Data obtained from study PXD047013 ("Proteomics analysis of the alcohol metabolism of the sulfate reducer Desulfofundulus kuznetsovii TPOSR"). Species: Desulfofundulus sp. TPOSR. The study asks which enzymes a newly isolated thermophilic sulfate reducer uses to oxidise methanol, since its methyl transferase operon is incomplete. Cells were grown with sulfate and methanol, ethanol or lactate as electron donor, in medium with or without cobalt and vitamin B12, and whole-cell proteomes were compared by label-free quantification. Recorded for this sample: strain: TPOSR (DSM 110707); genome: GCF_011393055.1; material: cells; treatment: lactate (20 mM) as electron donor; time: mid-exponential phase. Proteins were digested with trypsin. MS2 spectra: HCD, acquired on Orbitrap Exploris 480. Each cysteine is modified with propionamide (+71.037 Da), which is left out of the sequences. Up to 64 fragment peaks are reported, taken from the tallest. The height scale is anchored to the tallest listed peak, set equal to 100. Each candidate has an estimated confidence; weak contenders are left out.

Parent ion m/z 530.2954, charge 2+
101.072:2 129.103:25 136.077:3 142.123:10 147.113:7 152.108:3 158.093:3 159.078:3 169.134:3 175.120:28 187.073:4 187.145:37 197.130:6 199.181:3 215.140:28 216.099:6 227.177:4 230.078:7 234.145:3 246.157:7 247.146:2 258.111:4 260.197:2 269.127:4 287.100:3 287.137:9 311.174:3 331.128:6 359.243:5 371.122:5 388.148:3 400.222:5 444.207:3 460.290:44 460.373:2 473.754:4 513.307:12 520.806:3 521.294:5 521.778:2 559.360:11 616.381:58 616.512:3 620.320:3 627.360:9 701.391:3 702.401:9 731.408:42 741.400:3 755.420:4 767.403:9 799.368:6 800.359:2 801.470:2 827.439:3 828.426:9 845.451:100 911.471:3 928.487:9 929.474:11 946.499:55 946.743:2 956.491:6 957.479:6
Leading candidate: ITNDGVTIAR - 99%
Modifications: none | Molecular formula: C44H78N14O16 | Calculated monoisotopic mass: 1058.5720 Da | Mass error: +4.0 ppm | Matched intensity: 73% | Cleavages seen: 9 of 9 | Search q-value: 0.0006 | Precursor neutral mass: 1058.576 Da | Cleavage: one end was not made by the enzyme | Stretches of unproven order: none
Labelled peaks:
m/z 158.093: y1-NH3
m/z 175.120: y1
m/z 187.145: a2
m/z 197.130: b2-H2O
m/z 215.140: b2
m/z 216.099: TN internal
m/z 230.078: ND internal
m/z 246.157: y2
m/z 287.100: NDG internal
m/z 311.174: b3-H2O
m/z 331.128: TND internal
m/z 359.243: y3
m/z 388.148: TNDG internal
m/z 444.207: b4
m/z 460.290: y4
m/z 473.754: y9(2+)
m/z 521.294: precursor-H2O(2+)
m/z 521.778: precursor-NH3(2+)
m/z 559.360: y5
m/z 616.381: y6
m/z 731.408: y7
m/z 827.439: y8-H2O
m/z 828.426: y8-NH3
m/z 845.451: y8
m/z 928.487: y9-H2O
m/z 929.474: y9-NH3
m/z 946.499: y9